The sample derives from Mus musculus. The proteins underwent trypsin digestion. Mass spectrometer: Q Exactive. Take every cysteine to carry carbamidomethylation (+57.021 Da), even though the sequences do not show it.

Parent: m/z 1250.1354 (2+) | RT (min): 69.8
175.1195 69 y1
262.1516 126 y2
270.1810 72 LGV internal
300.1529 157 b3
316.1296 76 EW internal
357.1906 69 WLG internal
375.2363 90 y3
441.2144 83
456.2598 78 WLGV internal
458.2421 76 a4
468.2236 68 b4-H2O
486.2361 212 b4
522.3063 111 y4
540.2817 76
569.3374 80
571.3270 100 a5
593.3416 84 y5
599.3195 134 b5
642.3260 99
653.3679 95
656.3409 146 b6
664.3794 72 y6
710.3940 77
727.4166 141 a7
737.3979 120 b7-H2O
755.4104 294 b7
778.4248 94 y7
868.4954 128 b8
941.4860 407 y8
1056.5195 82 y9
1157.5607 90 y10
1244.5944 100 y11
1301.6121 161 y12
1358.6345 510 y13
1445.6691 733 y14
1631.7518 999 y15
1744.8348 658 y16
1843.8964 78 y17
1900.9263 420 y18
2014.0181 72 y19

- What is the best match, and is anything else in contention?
  GLEWLGVIWSGGSTDYNAAFISR, very likely, 90%

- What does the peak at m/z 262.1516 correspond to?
  The peak at m/z 262.1516 is y2: the last 2 residues (SR), charge 1+.

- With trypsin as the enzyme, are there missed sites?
  No missed cleavages.

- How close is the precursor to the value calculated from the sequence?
  Against the calculated m/z of 1250.1188, the error is +13.3 ppm.